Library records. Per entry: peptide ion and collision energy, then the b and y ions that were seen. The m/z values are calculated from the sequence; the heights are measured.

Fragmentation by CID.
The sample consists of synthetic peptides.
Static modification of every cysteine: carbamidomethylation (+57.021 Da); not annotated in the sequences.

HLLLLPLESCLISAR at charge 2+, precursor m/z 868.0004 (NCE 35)
251.150/31 (b2)
333.188/9 (y3)
364.234/59 (b3)
400.773/1 (b7²⁺)
446.272/7 (y4)
465.295/1 (b8²⁺)
468.234/1 (y8²⁺)
477.318/159 (b4)
559.356/4 (y5)
573.303/11 (y10²⁺)
588.826/2 (b10²⁺)
590.402/393 (b5)
629.845/6 (y11²⁺)
645.368/3 (b11²⁺)
686.387/1 (y12²⁺)
687.455/7 (b6)
701.910/1 (b12²⁺)
719.387/12 (y6)
742.929/2 (y13²⁺)
745.426/2 (b13²⁺)
800.539/30 (b7)
806.419/39 (y7)
929.582/23 (b8)
935.461/25 (y8)
1016.614/5 (b9)
1048.546/17 (y9)
1145.598/999 (y10)
1176.645/2 (b10)
1258.682/220 (y11)
1289.729/7 (b11)
1371.766/121 (y12)
1402.813/28 (b12)
1484.850/175 (y13)
1489.845/3 (b13)
1560.882/5 (b14)
1597.935/8 (y14)

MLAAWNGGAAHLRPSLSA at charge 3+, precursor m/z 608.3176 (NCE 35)
177.087/2 (y2)
245.132/513 (b2)
290.171/2 (y3)
316.169/345 (b3)
372.224/3 (y7²⁺)
377.203/1 (y4)
387.206/160 (b4)
440.754/30 (y8²⁺)
474.256/72 (y5)
476.272/13 (y9²⁺)
511.791/21 (y10²⁺)
540.756/44 (b11²⁺)
568.812/106 (y12²⁺)
573.285/99 (b5)
597.298/62 (b12²⁺)
625.834/251 (y13²⁺)
630.357/44 (y6)
675.348/40 (b13²⁺)
687.328/17 (b6)
718.873/901 (y14²⁺)
723.875/4 (b14²⁺)
743.441/40 (y7)
744.350/18 (b7)
754.392/917 (y15²⁺)
767.391/25 (b15²⁺)
789.910/81 (y16²⁺)
801.371/7 (b8)
823.933/76 (b16²⁺)
846.452/999 (y17²⁺)
867.449/51 (b17²⁺)
872.408/4 (b9)
880.500/26 (y8)
943.445/6 (b10)
951.537/16 (y9)
1022.574/3 (y10)
1079.596/3 (y11)
1080.504/2 (b11)
1136.617/5 (y12)
1250.660/2 (y13)

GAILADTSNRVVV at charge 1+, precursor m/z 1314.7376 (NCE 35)
426.271/6 (b5)
472.324/17 (y4)
541.298/12 (b6)
586.367/13 (y5)
642.346/20 (b7)
673.399/30 (y6)
729.378/3 (b8)
774.447/999 (y7)
843.421/8 (b9)
889.474/55 (y8)
960.511/19 (y9)
999.522/189 (b10)
1073.595/20 (y10)
1098.590/339 (b11)
1186.679/37 (y11)
1197.659/224 (b12)
1257.716/12 (y12)

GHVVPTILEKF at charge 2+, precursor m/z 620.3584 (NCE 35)
195.088/273 (b2)
294.156/699 (b3)
294.181/699 (y2)
296.166/3 (b6²⁺)
325.200/1 (y5²⁺)
352.708/2 (b7²⁺)
393.224/370 (b4)
409.250/25 (b8²⁺)
423.224/55 (y3)
424.250/12 (y7²⁺)
490.277/18 (b5)
523.318/51 (y9²⁺)
536.308/74 (y4)
537.819/220 (b10²⁺)
591.325/69 (b6)
591.848/69 (y10²⁺)
649.392/26 (y5)
704.409/103 (b7)
750.440/17 (y6)
817.493/153 (b8)
847.492/833 (y7)
946.536/999 (b9)
946.561/999 (y8)
1045.629/433 (y9)
1074.631/37 (b10)

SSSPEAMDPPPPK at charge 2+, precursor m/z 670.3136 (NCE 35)
244.166/51 (y2)
262.103/4 (b3)
341.218/74 (y3)
359.156/28 (b4)
391.199/10 (y7²⁺)
438.271/57 (y4)
488.199/16 (b5)
491.239/43 (y9²⁺)
535.324/999 (y5)
539.766/393 (y10²⁺)
559.236/64 (b6)
583.282/189 (y11²⁺)
650.351/140 (y6)
690.276/38 (b7)
781.391/68 (y7)
805.303/744 (b8)
852.428/66 (y8)
902.356/7 (b9)
981.471/26 (y9)
999.409/34 (b10)
1078.524/80 (y10)
1096.462/32 (b11)
1165.556/12 (y11)
1193.514/33 (b12)
1252.588/4 (y12)

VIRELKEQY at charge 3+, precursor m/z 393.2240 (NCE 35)
182.081/320 (y1)
185.134/107 (b3²⁺)
213.160/66 (b2)
249.655/11 (b4²⁺)
284.142/6 (y4²⁺)
306.197/33 (b5²⁺)
310.140/17 (y2)
340.684/15 (y5²⁺)
369.261/35 (b3)
370.245/76 (b6²⁺)
405.206/3 (y6²⁺)
434.766/32 (b7²⁺)
439.182/4 (y3)
483.256/320 (y7²⁺)
498.303/999 (b4)
498.795/379 (b8²⁺)
539.798/118 (y8²⁺)
567.277/21 (y4)
611.388/40 (b5)
680.361/2 (y5)
739.482/3 (b6)
809.404/1 (y6)
868.525/2 (b7)

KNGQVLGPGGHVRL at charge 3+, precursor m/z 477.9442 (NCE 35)
194.139/1 (y3²⁺)
214.616/5 (b4²⁺)
243.145/24 (b2)
262.669/70 (y4²⁺)
264.150/8 (b5²⁺)
288.203/88 (y2)
291.180/65 (y5²⁺)
300.167/81 (b3)
319.690/43 (y6²⁺)
320.692/26 (b6²⁺)
349.203/43 (b7²⁺)
368.217/921 (y7²⁺)
387.271/174 (y3)
396.727/777 (y8²⁺)
397.730/357 (b8²⁺)
426.240/11 (b9²⁺)
428.225/212 (b4)
453.269/224 (y9²⁺)
454.751/17 (b10²⁺)
523.281/85 (b11²⁺)
524.330/162 (y4)
527.294/296 (b5)
566.833/18 (y11²⁺)
572.815/40 (b12²⁺)
581.352/152 (y5)
595.344/234 (y12²⁺)
638.373/264 (y6)
640.378/266 (b6)
650.865/885 (b13²⁺)
652.365/999 (y13²⁺)
697.399/347 (b7)
735.426/317 (y7)
792.448/490 (y8)
794.452/36 (b8)
851.473/13 (b9)
905.532/101 (y9)
908.495/19 (b10)
1004.600/28 (y10)
1045.554/1 (b11)
1132.659/1 (y11)